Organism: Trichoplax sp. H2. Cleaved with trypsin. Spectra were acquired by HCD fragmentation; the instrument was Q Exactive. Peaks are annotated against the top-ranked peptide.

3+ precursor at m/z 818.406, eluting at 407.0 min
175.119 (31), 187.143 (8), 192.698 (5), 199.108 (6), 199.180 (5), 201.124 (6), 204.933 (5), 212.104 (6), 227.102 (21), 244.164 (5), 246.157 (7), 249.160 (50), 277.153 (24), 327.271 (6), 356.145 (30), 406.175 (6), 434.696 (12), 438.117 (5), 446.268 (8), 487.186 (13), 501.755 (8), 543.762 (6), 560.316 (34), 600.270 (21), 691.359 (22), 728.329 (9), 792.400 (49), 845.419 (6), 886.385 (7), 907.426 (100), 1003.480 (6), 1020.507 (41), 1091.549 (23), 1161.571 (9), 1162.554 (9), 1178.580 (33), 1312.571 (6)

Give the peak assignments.
175.119 → y_1+ +R
246.157 → y_2+ +A
446.268 → y_4+ +SI
560.316 → y_5+ +N
691.359 → y_6+ +M
792.400 → y_7+ +T
907.426 → y_8+ +D
1020.507 → y_9+ +I
1091.549 → y_10+ +A
1178.580 → y_11+ +S
277.153 → b_2+ +IY
1162.554 → b_10+
1003.480 → y_9-NH3+
501.755 → y_9-H2O++
1161.571 → y_11-NH3+
249.160 → a_2+
199.108 → int. PE-CO
201.124 → int. IS
227.102 → int. PE
356.145 → int. PEE
487.186 → int. PEEM
600.270 → int. PEEMI
728.329 → int. PEEMIQ

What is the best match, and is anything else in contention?
IYPEEMIQTGISAIDTMNSIAR
Confidence in the match: very strong
Lower-ranked matches: nothing close